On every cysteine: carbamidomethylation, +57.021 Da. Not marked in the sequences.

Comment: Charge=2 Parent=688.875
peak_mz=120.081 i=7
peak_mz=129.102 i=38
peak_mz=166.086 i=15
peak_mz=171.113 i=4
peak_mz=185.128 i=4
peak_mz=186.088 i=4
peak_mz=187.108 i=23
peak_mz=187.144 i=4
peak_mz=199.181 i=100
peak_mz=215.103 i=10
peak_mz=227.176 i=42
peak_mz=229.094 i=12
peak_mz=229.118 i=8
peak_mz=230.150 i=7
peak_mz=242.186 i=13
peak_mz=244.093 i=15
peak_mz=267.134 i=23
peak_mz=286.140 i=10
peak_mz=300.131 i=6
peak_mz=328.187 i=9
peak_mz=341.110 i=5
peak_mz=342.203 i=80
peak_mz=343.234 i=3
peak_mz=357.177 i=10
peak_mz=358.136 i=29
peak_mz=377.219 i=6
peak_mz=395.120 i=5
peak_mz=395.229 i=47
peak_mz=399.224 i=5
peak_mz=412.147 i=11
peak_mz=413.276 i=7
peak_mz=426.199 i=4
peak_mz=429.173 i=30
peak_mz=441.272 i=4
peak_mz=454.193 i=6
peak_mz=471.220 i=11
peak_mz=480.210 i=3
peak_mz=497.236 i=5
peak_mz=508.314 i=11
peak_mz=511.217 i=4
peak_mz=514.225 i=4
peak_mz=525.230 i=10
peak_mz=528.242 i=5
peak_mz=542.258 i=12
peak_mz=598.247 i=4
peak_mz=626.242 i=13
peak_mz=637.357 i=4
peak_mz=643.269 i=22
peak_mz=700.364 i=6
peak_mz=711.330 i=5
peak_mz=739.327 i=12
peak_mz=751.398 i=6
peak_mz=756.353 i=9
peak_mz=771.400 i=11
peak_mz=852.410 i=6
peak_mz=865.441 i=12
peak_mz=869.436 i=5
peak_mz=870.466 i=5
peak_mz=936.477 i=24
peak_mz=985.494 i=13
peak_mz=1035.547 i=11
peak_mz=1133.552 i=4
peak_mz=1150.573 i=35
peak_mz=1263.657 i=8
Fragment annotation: 166.09 y1, 267.13 y2, 395.23 y3, 508.31 y4, 637.36 y5, 751.40 y6, 865.44 y7, 936.48 y8, 1035.55 y9, 1150.57 y10, 1263.66 y11, 227.18 b2, 342.20 b3, 441.27 b4, 869.44 b8, 377.22 y3-H2O, 1133.55 y10-NH3, 852.41 b8-NH3, 199.18 a2, 413.28 a4, 171.11 VA internal, 186.09 AN internal, 187.11 DV-CO internal, 215.10 DV internal, 229.09 NN internal, 229.12 LD internal, 230.15 KT internal, 242.19 IK internal, 244.09 NE internal, 286.14 DVA internal, 300.13 ANN internal, 328.19 LDV internal, 343.23 IKT internal, 357.18 NEI internal, 358.14 NNE internal, 399.22 LDVA internal, 429.17 ANNE internal, 471.22 NNEI internal, 120.08 Imm-F
What it could be: {"LLDVANNEIKTF": "high, 99%"}
Monoisotopic mass: 1375.7347 Da | Backbone bonds with an ion: 11 of 11 | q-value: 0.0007 | From protein: Protein phosphatase 1 regulatory subunit SDS22 homolog (sds-22, P45969) | Location: 239-250 | Taxon: Caenorhabditis elegans | Order not fixed by the main ion series: none

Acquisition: The biological source of the sample is Caenorhabditis elegans. Sample conditions: strain: syp-4::ha(ie29); gfp::cosa-1(meIs8); genotype: HA-tagged SYP-4, GFP-tagged COSA-1; material: meiotic nuclei from germline; time: young adult (48 hours after L1); medium: peptone-enriched nematode growth medium with E. coli OP50; treatment: bait: anti-HA antibody (SYP-4::HA); extract: anti-HA immunoprecipitation, in-gel digestion. Enzyme: chymotrypsin.